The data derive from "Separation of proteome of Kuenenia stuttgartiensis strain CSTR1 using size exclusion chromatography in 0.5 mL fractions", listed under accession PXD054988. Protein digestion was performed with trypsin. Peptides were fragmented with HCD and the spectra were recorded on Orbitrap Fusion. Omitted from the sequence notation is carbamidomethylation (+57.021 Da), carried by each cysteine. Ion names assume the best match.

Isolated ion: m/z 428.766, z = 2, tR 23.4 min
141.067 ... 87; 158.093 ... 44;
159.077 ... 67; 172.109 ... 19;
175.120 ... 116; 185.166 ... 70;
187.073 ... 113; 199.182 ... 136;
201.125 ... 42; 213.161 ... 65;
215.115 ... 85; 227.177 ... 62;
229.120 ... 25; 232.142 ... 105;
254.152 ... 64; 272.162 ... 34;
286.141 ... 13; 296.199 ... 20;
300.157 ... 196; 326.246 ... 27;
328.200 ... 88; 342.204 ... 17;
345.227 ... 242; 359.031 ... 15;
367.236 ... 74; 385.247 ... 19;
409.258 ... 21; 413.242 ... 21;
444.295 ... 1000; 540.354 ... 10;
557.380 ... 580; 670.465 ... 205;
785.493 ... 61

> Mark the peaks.
175.12 -> y1 +R; 232.14 -> y2 +G; 345.23 -> y3 +L; 444.30 -> y4 +V; 557.38 -> y5 +I; 670.47 -> y6 +L; 785.49 -> y7 +D; 187.07 -> b2 +AD; 300.16 -> b3 +L; 413.24 -> b4 +I; 158.09 -> y1-NH3; 215.12 -> y2-NH3; 328.20 -> y3-NH3; 540.35 -> y5-NH3; 159.08 -> a2; 272.16 -> a3; 385.25 -> a4; 185.17 -> int. IV-CO; 199.18 -> int. LI-CO; 201.13 -> int. DL-CO; 213.16 -> int. IV; 227.18 -> int. LI; 229.12 -> int. DL; 326.25 -> int. LIV; 342.20 -> int. DLI

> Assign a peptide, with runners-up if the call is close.
1. ADLIVLGR	secure, 99%

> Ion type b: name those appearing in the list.
b2, b3 and b4.

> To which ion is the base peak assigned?
At m/z 444.295 the ion is y4, which denotes the last 4 residues (VLGR), charge 1+.

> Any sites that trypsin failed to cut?
No, none.